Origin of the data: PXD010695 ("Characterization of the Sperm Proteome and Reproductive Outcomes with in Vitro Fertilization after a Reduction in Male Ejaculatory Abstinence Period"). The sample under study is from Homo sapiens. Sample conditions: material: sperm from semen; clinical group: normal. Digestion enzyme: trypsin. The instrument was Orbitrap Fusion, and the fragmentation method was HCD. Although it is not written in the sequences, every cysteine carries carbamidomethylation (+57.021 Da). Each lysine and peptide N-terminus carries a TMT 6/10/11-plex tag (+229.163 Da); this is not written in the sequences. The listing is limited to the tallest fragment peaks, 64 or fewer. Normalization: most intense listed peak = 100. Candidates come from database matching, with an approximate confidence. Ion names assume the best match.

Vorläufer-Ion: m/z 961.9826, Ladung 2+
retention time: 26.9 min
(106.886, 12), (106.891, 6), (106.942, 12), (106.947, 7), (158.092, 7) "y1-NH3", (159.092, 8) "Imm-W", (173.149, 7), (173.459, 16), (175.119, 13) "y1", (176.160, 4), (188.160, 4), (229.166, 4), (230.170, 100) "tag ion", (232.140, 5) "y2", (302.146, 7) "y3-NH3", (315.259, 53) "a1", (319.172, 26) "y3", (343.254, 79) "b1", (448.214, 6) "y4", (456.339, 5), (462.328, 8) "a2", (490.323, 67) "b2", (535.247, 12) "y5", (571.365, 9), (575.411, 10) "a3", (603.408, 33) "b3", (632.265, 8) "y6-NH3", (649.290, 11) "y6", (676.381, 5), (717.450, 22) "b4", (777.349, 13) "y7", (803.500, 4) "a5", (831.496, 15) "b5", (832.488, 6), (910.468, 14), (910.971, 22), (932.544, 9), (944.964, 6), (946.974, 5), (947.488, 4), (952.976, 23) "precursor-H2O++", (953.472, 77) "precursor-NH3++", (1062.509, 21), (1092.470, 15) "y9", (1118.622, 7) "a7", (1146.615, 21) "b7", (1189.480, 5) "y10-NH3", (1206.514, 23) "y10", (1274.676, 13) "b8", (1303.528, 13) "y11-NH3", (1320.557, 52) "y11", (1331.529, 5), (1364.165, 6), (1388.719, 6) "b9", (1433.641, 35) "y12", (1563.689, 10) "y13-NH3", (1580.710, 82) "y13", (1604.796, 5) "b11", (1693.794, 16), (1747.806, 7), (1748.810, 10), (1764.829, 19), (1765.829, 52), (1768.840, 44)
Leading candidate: IFINNEWQNSESGR
ID confidence: high, 99%
Formula: C81[13C]4H128N23[15N]O27
Monoisotopic mass: 1921.9485 Da
Share of listed intensity explained: 73%
Bond coverage: 12 of 13
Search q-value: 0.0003
Source protein: Retinal dehydrogenase 2 (ALDH1A2, O94788)
Observed mass: 1921.951 Da
Stretches of unproven order: E6-W7